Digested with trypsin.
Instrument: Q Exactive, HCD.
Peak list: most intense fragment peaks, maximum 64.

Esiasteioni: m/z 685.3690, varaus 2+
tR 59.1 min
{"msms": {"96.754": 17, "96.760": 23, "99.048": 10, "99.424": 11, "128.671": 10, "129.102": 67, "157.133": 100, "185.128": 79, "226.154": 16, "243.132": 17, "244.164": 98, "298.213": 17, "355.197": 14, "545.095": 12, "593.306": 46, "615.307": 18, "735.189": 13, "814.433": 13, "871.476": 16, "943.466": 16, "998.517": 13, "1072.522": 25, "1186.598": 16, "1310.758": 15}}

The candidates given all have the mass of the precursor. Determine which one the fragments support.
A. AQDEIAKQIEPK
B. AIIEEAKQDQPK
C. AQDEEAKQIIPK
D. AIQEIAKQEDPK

The answer is B, AIIEEAKQDQPK.

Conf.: very strong, 99%
Interpreted peaks:
mz,ion
129.102,y1-H2O
157.133,a2
185.128,b2
226.154,y2-H2O
243.132,IE internal
244.164,y2
298.213,b3
355.197,y3-NH3
593.306,y10^2+
615.307,y5
814.433,y7
943.466,y8
998.517,b9
1072.522,y9